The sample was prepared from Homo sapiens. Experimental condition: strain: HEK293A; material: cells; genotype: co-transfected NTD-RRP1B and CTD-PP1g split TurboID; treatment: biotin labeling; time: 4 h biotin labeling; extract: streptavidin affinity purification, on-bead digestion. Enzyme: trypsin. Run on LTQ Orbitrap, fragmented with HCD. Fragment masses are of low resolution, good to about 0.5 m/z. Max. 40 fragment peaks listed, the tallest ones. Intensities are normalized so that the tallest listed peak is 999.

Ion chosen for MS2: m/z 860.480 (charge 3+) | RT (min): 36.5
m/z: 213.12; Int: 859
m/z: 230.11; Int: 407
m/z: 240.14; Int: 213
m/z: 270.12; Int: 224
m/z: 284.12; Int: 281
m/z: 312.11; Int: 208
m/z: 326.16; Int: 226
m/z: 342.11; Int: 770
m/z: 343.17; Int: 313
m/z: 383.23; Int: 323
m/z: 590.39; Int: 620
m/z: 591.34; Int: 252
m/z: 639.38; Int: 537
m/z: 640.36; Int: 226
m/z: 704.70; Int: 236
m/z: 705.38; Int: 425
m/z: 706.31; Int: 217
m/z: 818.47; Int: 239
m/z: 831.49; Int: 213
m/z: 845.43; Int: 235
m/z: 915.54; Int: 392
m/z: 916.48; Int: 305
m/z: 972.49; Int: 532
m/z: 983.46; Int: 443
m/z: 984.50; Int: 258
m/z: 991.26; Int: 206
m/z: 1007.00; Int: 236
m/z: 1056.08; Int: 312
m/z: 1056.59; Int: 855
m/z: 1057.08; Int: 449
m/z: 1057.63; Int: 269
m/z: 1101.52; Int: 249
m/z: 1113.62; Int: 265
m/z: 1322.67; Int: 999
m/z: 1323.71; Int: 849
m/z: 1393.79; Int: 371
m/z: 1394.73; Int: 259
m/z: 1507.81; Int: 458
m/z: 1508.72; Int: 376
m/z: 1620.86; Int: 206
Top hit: LVLGLSFSAALNAPIEKTDFGIFR (0.90)
Formula: C121H191N29O33
Theoretical neutral mass: 2578.4159 Da
Intensity explained: 42%
Protein: Methylcrotonoyl-CoA carboxylase beta chain, mitochondrial (MCCC2, Q9HCC0)
Taxon: Homo sapiens
Observed mass: 2578.418 Da
Marked peaks: 213.12 b2+, 326.16 b3+, 383.23 b4+, 639.38 y5+, 640.36 y5+ 13C, 983.46 y8+, 984.50 y8+ 13C, 1322.67 y11+, 1323.71 y11+ 13C, 1393.79 y12+, 1394.73 y12+ 13C, 1507.81 y13+, 1508.72 y13+ 13C, 1620.86 y14+